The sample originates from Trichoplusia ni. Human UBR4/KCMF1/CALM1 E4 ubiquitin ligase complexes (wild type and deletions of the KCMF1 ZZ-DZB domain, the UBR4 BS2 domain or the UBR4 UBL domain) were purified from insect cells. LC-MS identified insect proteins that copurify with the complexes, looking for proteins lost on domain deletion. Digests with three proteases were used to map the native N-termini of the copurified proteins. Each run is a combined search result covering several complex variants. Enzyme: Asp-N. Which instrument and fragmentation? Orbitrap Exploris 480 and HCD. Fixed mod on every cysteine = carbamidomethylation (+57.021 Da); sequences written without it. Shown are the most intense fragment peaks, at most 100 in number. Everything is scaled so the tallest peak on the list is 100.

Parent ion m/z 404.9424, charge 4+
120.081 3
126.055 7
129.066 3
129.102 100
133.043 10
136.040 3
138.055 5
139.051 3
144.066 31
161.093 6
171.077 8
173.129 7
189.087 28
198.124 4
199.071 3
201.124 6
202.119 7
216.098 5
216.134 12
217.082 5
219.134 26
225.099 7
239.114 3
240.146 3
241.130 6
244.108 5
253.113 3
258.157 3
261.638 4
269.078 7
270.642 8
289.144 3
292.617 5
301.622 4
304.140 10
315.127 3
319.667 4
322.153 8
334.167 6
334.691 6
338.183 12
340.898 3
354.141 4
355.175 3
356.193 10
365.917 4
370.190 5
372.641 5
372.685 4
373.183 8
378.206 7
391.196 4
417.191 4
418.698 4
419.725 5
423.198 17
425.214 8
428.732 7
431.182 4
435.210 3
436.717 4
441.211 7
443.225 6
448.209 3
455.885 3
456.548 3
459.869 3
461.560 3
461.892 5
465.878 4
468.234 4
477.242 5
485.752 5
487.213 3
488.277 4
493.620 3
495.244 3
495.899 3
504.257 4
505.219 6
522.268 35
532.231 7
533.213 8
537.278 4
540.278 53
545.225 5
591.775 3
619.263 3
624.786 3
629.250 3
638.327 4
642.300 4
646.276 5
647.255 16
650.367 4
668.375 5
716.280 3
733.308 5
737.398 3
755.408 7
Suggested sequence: DTRCNNTSKPSHTV
Confidence in the match: 99%
PTMs: only the fixed ones
Error: +2.0 ppm
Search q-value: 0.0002
Taxon: Trichoplusia ni
Explained peaks: 133.043 = imm C(cam) | 189.087 = a2 | 199.071 = b2-H2O | 201.124 = y2-H2O | 217.082 = b2 | 219.134 = y2 | 261.638 = y5-H2O++ | 270.642 = y5++ | 304.140 = PSH-H2O internal | 315.127 = b5-H2O++ | 322.153 = PSH internal | 334.691 = y6++ | 338.183 = y3-H2O | 355.175 = b3-H2O | 356.193 = y3 | 372.641 = b6-NH3++ | 373.183 = b3 | 378.206 = y7++ | 419.725 = y8-H2O++ | 423.198 = PSHT internal | 425.214 = y4-H2O | 428.732 = y8++ | 431.182 = RCN internal | 443.225 = y4 | 477.242 = y9-NH3++ | 485.752 = y9++ | 505.219 = a4 | 522.268 = y5-H2O | 532.231 = TRCN internal | 533.213 = b4 | 540.278 = y5 | 545.225 = RCNN internal | 619.263 = a5 | 629.250 = b5-H2O | 647.255 = b5 | 650.367 = y6-H2O | 668.375 = y6 | 737.398 = y7-H2O | 755.408 = y7